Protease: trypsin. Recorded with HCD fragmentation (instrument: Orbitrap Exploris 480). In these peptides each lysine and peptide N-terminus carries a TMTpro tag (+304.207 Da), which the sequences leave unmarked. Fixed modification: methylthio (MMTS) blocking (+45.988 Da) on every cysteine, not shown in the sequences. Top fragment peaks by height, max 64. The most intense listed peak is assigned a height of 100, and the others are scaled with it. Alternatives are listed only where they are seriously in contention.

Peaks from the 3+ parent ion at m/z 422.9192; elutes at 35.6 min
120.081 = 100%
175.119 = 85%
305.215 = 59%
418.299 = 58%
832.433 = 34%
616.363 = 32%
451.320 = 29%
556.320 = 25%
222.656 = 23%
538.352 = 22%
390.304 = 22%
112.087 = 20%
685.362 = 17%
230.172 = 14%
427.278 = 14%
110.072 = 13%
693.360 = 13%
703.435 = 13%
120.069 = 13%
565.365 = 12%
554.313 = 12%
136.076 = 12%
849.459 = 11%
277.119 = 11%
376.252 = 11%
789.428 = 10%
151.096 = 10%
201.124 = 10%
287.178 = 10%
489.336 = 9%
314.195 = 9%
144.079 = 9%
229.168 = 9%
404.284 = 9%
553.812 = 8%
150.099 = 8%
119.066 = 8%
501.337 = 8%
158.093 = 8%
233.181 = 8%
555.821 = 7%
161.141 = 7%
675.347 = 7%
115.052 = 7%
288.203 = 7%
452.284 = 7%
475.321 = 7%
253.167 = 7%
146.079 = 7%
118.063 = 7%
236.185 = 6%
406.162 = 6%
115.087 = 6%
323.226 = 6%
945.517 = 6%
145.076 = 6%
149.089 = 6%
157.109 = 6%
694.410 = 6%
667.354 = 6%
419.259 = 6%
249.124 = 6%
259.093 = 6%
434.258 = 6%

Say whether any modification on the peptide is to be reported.
No.

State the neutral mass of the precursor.
It is 1265.736 Da, since (m/z − 1.00728) × 3 gives that value.

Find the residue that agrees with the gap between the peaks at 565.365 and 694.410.
The residue mass of glutamate (E) is 129.043, which matches the gap of 129.045.

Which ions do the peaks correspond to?
120.081 F immonium
175.119 y1
305.215 tag ion
418.299 b1
832.433 y6-17
556.320 y4-17
222.656 y3^2+
390.304 a1
112.087 R-17 immonium
685.362 y5-17
427.278 y3-17
565.365 b2
849.459 y6
277.119 internal FE
287.178 y4^2+
314.195 y2-17
158.093 y1-17
406.162 internal FEE
157.109 y1-18
694.410 b3
249.124 internal FE-28
259.093 internal EE

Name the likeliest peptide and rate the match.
{"LFEELRR": "confident"}

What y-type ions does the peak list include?
y1, y3, y4 and y6.